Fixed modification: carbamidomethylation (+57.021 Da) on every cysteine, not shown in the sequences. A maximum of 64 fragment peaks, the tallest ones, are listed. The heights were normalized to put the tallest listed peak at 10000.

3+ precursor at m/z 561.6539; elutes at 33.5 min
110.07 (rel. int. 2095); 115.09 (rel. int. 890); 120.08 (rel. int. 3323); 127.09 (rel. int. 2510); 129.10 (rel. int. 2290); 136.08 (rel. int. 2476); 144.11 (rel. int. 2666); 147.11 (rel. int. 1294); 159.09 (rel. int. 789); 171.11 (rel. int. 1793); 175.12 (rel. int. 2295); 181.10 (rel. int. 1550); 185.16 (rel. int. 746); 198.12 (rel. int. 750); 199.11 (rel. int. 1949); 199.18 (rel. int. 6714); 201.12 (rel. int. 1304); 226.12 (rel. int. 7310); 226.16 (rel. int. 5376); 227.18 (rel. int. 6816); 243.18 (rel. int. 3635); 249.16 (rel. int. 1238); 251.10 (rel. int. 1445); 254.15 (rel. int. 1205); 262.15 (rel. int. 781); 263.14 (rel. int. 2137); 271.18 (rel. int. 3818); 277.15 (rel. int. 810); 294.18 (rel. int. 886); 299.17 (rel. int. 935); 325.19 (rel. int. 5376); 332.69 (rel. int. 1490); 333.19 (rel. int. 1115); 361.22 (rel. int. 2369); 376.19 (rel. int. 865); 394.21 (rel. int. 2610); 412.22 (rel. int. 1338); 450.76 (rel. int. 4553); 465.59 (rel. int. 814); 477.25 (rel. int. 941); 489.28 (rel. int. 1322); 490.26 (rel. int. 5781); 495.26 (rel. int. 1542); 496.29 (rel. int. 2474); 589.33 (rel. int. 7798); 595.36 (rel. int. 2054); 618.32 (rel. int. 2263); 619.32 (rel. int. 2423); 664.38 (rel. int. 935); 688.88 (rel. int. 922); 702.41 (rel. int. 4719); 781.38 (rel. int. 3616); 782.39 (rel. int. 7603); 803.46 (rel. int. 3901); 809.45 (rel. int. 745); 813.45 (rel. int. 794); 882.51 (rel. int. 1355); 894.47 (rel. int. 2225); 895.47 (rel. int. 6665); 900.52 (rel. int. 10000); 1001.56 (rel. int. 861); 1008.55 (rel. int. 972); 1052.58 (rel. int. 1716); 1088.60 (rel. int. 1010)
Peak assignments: 127.09 (b2-H2O++) | 144.11 (a1+) | 171.11 (int. TP-CO) | 175.12 (y1+) | 181.10 (int. TP-H2O) | 198.12 (int. PQ-CO) | 199.11 (int. TP) | 226.12 (int. PQ) | 243.18 (a2+) | 254.15 (b2-NH3+) | 262.15 (y2+) | 271.18 (b2+) | 325.19 (int. VPQ) | 332.69 (b6-H2O++) | 361.22 (y3+) | 412.22 (int. PQVS) | 450.76 (y8++) | 490.26 (y4+) | 496.29 (b4+) | 589.33 (y5+) | 595.36 (b5+) | 664.38 (b6-H2O+) | 702.41 (y6+) | 803.46 (y7+) | 882.51 (y8-H2O+) | 900.52 (y8+) | 1001.56 (y9+) | 1088.60 (y10+)
Top candidate: (+43.01)-KVPQVSTPTLVEVSR
Assignment confidence: near certain, 99%
Alternatives: none found
PTMs: carbamylation on the N-terminus | Chemical formula: C73H127N21O24 | Calculated mass: 1681.9363 Da | Share of listed intensity explained: 52% | Cleavages seen: 12 of 14 | Organism: Homo sapiens | Measured neutral mass: 1681.940 Da

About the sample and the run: In terms of species, the sample is from Homo sapiens. Sample conditions: material: blood plasma; clinical group: obesity; extract: undepleted plasma digest. The protease used was trypsin. Ions fragmented via HCD.